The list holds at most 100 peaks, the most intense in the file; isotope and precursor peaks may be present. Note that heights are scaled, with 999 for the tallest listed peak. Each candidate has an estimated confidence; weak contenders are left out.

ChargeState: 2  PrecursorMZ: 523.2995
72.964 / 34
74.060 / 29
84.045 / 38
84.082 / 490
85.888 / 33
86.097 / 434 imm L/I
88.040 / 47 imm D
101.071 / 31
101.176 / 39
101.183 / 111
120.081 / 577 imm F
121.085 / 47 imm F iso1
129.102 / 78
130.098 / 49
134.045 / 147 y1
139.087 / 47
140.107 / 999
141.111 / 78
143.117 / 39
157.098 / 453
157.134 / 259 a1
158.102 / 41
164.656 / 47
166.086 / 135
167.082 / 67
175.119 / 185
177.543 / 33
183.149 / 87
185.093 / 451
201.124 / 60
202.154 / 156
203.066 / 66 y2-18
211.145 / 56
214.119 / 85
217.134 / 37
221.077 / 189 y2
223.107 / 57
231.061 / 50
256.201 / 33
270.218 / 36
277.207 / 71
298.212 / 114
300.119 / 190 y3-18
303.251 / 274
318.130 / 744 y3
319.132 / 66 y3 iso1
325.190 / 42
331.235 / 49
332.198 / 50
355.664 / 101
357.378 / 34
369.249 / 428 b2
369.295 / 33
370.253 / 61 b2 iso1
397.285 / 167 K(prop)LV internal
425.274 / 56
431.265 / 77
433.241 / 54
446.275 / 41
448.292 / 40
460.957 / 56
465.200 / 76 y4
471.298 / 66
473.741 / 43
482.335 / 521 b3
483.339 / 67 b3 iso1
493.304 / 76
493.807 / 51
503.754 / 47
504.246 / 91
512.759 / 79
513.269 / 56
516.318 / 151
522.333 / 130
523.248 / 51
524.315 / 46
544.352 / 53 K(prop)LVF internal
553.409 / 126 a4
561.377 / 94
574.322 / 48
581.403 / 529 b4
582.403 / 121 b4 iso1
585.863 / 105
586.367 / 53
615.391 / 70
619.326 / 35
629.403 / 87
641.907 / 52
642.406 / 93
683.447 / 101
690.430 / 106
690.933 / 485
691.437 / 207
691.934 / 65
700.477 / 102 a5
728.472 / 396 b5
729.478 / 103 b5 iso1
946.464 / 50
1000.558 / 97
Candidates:
- K(prop)K(prop)LVFPSD	0.90
Elemental formula: C50H80N10O14 | Error: -1.1 ppm | Share of listed intensity explained: 41% | Bonds covered: 6 of 7 | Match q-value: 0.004 | Protein: Caspase-8 (CASP8, Q14790) | Protein positions: 472-479 | Precursor neutral mass: 1044.584 Da | Order taken from the database: none

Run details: Sample origin: Homo sapiens. Conditions of this sample: strain: U2OS; material: cells (histone gel bands from total extract). Digestion: trypsin. Spectra were recorded on Q Exactive HF using HCD fragmentation.